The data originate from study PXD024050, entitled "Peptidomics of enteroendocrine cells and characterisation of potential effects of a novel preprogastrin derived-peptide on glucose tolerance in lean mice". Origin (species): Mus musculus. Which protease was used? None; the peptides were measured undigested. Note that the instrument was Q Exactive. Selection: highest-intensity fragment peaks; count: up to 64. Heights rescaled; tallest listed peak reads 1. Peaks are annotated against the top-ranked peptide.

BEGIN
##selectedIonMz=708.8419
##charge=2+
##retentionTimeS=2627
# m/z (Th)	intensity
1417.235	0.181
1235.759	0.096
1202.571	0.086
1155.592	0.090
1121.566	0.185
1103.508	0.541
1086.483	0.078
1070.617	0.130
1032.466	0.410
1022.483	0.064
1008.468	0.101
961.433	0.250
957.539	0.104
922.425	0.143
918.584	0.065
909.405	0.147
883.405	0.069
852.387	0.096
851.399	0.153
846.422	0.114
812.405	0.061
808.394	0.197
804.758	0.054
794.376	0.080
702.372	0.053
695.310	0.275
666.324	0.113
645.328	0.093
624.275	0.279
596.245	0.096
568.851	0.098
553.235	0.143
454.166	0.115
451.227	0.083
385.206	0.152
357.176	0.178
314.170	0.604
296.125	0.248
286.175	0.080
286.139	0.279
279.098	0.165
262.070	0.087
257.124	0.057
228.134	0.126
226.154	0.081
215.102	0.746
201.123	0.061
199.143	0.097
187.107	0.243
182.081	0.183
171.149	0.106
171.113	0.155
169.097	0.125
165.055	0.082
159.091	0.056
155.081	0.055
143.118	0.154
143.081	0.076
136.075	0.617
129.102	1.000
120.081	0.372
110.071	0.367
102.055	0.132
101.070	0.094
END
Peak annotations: 215.10 -> b2; 136.08 -> immonium Y; 314.17 -> b3; 1103.51 -> y10; 1032.47 -> y9; 110.07 -> immonium H; 286.14 -> int(DVA); 961.43 -> y8; 296.13 -> y2; 187.11 -> a2; 1121.57 -> b11; 182.08 -> y1; 357.18 -> int(DVAA); 279.10 -> y2-NH3; 171.11 -> int(VA); 143.12 -> int(VA-CO); 385.21 -> b4; 909.41 -> b9; 228.13 -> int(LN); 454.17 -> int(DNSH); 846.42 -> y7; 1008.47 -> b10; 645.33 -> y5; 1202.57 -> y11; 286.18 -> a3; 1086.48 -> y10-NH3; 143.08 -> int(AA)
Proposed sequence: VDVAADNSHVLNY
Assignment confidence: 99%
Monoisotopic mass: 1415.6681 Da; Precursor mass error: +0.8 ppm; Backbone bonds with an ion: 10 of 12; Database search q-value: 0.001; Order not fixed by the main ion series: V1-D2, N7-S8